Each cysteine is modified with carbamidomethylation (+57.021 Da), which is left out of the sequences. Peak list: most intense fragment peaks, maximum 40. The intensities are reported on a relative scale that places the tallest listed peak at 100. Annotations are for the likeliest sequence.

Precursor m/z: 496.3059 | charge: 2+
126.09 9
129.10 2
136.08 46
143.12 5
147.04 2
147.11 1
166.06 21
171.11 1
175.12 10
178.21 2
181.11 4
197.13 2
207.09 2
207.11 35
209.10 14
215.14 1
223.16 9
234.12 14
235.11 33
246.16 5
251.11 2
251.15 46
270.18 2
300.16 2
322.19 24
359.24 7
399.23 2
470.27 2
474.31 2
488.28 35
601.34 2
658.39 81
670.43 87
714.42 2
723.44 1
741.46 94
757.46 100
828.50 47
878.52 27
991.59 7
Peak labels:
- y1 +R, 175.12
- y4 +SVL, 474.31
- y6 +PV, 670.43
- y7 +A, 741.46
- y8 +H, 878.52
- b2 +IH, 251.15
- b3 +A, 322.19
- a2, 223.16
Peptide call: IHAPVSVLR
Confidence: confident, 98%
Other candidates: none in contention
Mods: none | Chemical formula: C45H78N14O11 | Monoisotopic mass: 990.5974 Da | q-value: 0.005 | Order taken from the database: P4-V5, S6-L8

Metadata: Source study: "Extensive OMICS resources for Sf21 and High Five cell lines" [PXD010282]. Species listed for the study: Spodoptera frugiperda and Trichoplusia ni. The sample: strain: High Five; material: cells; extract: tryptic peptides, high pH reversed-phase prefractionated; method: MaxQuant Andromeda peak list, HCD FTMS. Protein digestion was performed with trypsin. Charge deconvolution was applied to those fragments whose charge was readable.